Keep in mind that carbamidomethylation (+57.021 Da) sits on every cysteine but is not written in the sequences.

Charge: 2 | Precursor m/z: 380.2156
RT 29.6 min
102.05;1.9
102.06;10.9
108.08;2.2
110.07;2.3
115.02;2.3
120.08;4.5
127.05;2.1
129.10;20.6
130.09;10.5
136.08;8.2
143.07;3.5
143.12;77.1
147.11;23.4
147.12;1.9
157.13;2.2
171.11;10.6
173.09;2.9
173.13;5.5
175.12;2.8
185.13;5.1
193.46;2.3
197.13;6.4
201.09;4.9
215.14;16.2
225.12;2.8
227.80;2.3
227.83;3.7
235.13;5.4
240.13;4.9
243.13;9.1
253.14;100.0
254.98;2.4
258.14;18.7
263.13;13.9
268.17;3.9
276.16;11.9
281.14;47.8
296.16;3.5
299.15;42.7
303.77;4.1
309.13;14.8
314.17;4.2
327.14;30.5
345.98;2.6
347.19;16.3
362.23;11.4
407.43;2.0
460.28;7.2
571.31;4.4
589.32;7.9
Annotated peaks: [(102.06, "Imm-E"), (129.10, "y1-H2O"), (130.09, "y1-NH3"), (143.12, "a2"), (147.11, "y1"), (171.11, "b2"), (258.14, "y2-H2O"), (276.16, "y2"), (296.16, "internal ELA-H2O"), (314.17, "internal ELA"), (347.19, "y3"), (460.28, "y4"), (571.31, "y5-H2O"), (589.32, "y5")]
Top hit: GLELAEK
P(correct): 98%
PTMs: none; Theoretical neutral mass: 758.4174 Da; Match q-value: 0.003; Organism: Drosophila melanogaster; Neutral mass: 758.417 Da

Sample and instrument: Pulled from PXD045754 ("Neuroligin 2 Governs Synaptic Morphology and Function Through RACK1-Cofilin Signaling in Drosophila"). Organism(s): Drosophila melanogaster. The sample: extract: affinity pull-down. Digest: trypsin. How were the spectra acquired? On Q Exactive, using HCD.